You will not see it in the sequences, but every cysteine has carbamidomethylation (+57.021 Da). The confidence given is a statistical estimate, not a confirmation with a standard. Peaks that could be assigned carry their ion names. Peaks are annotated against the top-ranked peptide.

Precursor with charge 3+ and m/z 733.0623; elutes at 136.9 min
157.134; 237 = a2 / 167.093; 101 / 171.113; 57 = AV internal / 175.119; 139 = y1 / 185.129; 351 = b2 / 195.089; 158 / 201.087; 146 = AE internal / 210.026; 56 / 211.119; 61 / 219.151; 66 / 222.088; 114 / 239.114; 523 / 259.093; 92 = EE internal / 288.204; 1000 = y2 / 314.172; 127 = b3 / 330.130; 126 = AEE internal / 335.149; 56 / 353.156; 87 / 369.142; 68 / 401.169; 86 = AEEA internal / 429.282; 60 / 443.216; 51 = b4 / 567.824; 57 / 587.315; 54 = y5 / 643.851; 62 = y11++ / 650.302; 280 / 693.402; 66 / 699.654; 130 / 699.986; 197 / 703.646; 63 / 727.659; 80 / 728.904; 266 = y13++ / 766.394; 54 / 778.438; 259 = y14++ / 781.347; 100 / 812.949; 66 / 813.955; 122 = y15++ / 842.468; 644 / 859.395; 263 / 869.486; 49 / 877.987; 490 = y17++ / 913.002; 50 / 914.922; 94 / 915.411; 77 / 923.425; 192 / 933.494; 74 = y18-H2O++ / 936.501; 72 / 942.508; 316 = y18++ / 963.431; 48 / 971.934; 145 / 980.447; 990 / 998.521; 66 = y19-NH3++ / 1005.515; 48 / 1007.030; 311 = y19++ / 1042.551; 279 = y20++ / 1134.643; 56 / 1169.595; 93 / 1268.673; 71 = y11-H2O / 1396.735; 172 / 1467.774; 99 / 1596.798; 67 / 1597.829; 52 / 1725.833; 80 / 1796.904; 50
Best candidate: IAEEAGAVAVMALERVPSDIR
Reliability: 99%
Modified residues: none; Chemical formula: C94H161N27O31S; Calculated mass: 2196.1573 Da; Precursor error: +3.6 ppm; Matched intensity: 45%; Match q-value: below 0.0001; Source protein: Pyridoxal 5'-phosphate synthase subunit PdxS (pdxS, P60797); Taxon: Staphylococcus aureus; Order not shown by the fragments: A5-G6, A9-V10, M11-V16, P17-D19

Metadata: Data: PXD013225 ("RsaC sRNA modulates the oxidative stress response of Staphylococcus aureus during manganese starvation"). Organism: Staphylococcus aureus. Cytoplasmic protein extracts from cells grown 6 h, trypsin digestion, label-free spectral count nanoLC-MS/MS (TripleTOF 5600 or Q Exactive), in triplicate. The sample: material: cytoplasmic proteins; method: label-free nanoLC-MS/MS. Protease: trypsin.